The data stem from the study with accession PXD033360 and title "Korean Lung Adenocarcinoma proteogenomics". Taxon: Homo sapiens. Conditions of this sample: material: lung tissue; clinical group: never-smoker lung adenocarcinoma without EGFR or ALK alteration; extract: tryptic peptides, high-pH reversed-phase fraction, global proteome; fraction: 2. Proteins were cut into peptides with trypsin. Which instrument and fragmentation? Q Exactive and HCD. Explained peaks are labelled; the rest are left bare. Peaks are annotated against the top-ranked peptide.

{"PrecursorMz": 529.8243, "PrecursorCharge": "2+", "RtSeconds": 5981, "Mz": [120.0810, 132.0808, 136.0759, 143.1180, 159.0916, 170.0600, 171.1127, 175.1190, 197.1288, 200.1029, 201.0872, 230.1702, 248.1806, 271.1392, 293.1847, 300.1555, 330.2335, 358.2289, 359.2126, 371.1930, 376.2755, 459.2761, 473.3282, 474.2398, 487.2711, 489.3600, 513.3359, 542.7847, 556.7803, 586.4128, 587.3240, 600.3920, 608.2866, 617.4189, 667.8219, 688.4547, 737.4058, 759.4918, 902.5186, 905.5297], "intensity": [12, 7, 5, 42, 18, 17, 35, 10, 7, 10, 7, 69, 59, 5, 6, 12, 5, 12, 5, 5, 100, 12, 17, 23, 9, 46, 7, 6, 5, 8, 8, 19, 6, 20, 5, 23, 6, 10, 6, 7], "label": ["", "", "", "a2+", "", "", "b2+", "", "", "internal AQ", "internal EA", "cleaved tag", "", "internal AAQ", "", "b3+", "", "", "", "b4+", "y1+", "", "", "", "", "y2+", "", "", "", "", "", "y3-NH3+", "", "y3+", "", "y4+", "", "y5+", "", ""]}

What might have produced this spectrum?
- GLEAAQIK[+229.1629]	0.99